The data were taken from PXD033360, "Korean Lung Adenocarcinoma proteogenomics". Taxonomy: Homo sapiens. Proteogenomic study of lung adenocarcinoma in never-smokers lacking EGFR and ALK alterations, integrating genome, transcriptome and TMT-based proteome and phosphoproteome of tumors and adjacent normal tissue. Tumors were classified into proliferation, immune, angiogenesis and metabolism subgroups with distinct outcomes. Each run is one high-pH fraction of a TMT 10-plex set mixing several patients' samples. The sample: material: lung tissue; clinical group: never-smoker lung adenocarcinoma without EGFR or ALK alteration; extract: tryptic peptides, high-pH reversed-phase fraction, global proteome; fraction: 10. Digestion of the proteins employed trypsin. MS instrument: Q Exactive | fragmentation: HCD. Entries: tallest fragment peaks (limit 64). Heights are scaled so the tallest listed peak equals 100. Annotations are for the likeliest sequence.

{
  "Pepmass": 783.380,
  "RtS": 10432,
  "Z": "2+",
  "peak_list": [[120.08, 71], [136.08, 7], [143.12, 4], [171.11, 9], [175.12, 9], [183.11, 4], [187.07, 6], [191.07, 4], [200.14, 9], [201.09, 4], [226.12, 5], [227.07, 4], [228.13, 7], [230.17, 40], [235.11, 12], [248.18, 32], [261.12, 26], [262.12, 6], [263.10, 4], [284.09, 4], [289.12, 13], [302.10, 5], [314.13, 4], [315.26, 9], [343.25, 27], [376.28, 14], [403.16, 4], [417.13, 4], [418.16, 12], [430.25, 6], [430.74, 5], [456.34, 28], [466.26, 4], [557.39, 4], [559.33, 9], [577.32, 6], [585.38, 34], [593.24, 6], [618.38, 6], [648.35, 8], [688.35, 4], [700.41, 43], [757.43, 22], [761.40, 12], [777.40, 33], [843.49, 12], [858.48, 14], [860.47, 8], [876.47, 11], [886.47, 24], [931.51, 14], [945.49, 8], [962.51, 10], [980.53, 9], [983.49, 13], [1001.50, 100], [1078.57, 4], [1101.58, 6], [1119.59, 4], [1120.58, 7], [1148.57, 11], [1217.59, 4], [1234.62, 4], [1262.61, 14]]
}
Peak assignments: 120.08: Imm-F, 143.12: internal LG-CO, 171.11: internal LG, 187.07: internal GE, 191.07: y2, 200.14: internal NL-CO, 228.13: internal NL, 230.17: intact tag, 235.11: internal DF-CO, 263.10: internal DF, 284.09: internal EDG-H2O, 302.10: internal EDG, 315.26: a1, 343.25: b1, 417.13: internal DGED, 456.34: b2, 557.39: a3, 585.38: b3, 700.41: b4, 757.43: b5, 858.48: a6, 886.47: b6, 983.49: b7-H2O, 1001.50: b7, 1120.58: a8, 1148.57: b8, 1234.62: a9, 1262.61: b9
First choice: [TMT6plex]-LLEDGEDFNLGD
Confidence: firm, 99%
Mods: a TMT 6/10/11-plex tag on the N-terminus; Formula: C65[13C]4H105N14[15N]O26; Calculated mass: 1564.7460 Da; Explained intensity: 62%; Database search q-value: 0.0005; Protein: Keratin, type I cytoskeletal 18 (KRT18, P05783); Protein's organism: Homo sapiens; Observed mass: 1564.745 Da; Residues whose order the peaks leave open: G11-D12